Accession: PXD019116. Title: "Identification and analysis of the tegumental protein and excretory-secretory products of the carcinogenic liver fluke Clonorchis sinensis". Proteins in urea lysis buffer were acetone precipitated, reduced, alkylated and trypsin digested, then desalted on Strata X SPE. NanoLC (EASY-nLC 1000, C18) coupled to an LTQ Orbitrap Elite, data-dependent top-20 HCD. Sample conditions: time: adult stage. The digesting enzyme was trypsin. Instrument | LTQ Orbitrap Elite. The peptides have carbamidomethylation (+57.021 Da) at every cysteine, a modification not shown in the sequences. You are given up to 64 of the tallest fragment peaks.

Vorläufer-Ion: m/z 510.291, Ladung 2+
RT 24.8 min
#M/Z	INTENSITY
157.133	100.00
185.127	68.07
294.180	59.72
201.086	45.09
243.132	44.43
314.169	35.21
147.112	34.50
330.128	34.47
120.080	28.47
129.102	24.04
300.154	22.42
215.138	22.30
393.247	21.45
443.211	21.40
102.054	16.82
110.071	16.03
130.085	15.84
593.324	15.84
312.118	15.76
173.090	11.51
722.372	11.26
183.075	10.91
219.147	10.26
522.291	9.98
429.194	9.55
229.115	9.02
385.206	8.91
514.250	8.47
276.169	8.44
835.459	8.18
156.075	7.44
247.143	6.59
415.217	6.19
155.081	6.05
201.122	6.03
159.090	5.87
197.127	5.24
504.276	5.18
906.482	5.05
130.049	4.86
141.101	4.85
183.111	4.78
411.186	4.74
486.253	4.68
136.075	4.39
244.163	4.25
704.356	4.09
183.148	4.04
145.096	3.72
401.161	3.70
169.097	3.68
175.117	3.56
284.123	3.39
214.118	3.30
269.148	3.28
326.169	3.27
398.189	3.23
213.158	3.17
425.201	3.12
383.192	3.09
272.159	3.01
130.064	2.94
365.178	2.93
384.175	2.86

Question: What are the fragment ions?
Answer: 157.133 [a2+] | 185.127 [b2+] | 294.180 [y2+] | 201.086 [internal EA] | 243.132 [internal LE] | 314.169 [internal ALE] | 147.112 [y1+] | 330.128 [internal EAE] | 120.080 [immonium F] | 129.102 [y1-H2O+] | 300.154 [internal AEV] | 215.138 [internal LE-CO] | 393.247 [y3+] | 443.211 [internal LEAE] | 102.054 [immonium E] | 130.085 [y1-NH3+] | 593.324 [y5+] | 312.118 [internal EAE-H2O] | 173.090 [internal EA-CO] | 722.372 [y6+] | 183.075 [internal EA-H2O] | 219.147 [internal VF-CO] | 522.291 [y4+] | 429.194 [internal EAEV] | 229.115 [internal EV] | 385.206 [internal ALEA] | 276.169 [y2-H2O+] | 835.459 [y7+] | 247.143 [internal VF] | 201.122 [internal EV-CO] | 504.276 [y4-H2O+] | 906.482 [y8+] | 704.356 [y6-H2O+]

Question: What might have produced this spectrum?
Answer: LALEAEVFK [confident]

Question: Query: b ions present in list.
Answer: b2.